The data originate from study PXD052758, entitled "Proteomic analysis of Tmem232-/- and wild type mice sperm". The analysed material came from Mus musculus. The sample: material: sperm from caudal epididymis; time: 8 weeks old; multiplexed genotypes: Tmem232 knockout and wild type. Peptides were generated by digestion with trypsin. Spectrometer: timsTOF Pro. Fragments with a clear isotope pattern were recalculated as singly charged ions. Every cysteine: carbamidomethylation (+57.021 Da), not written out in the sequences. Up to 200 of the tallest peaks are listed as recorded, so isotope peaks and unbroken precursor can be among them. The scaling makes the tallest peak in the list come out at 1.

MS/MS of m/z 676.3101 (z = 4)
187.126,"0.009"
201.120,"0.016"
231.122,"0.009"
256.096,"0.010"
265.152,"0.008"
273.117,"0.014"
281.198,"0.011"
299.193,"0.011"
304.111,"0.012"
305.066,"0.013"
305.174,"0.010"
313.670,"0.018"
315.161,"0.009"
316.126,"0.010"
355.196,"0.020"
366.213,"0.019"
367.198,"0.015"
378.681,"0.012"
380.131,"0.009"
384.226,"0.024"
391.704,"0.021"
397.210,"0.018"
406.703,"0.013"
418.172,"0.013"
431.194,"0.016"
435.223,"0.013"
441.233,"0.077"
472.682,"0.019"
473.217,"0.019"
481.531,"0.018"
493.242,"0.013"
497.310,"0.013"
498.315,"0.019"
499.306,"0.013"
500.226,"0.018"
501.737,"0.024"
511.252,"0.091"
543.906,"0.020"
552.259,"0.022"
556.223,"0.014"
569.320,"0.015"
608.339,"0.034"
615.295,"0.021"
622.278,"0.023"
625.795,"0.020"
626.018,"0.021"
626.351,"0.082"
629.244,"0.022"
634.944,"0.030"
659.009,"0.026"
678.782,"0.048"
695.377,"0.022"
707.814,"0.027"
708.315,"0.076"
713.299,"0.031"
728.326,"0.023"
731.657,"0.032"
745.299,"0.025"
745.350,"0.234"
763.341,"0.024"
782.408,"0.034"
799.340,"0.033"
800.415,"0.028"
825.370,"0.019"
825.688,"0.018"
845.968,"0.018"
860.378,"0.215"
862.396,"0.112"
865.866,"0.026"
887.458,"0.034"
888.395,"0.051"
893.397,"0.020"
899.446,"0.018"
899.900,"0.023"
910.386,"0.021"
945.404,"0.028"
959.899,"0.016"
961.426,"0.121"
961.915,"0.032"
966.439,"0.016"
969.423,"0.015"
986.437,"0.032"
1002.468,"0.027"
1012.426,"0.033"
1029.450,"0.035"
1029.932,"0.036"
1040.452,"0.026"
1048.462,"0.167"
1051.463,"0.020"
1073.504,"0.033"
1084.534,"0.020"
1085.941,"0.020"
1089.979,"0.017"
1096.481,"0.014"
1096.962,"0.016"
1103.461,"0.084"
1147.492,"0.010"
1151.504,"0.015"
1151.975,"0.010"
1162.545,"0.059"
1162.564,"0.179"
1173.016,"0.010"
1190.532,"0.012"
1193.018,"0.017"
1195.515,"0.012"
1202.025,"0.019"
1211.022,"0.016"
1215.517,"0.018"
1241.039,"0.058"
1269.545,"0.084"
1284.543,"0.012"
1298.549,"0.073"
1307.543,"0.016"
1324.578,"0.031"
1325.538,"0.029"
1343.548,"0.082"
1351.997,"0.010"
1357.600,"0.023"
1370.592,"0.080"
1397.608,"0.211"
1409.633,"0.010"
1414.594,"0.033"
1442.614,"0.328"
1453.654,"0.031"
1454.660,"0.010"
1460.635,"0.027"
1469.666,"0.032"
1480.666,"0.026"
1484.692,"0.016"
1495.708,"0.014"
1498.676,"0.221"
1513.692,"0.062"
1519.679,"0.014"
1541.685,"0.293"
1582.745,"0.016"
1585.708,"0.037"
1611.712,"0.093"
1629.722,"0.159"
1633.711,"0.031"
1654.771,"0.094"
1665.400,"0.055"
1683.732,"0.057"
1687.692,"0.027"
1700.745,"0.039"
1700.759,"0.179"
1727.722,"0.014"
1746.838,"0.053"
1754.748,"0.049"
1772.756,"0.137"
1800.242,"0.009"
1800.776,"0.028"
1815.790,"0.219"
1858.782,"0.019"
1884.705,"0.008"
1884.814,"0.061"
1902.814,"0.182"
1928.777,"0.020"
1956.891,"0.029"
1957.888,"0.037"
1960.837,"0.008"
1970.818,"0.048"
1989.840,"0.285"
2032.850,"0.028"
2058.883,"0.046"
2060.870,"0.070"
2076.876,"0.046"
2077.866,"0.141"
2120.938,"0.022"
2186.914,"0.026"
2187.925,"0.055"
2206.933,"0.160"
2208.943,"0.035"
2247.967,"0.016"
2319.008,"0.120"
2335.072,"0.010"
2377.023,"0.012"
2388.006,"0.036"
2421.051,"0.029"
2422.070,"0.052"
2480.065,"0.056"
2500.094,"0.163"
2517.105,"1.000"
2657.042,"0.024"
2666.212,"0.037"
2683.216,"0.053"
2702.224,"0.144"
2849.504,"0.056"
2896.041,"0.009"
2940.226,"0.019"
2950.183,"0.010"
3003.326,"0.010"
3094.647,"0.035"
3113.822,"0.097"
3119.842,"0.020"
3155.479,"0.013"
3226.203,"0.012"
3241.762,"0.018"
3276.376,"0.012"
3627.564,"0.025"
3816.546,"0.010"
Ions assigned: none made
Plausible peptides: no confident match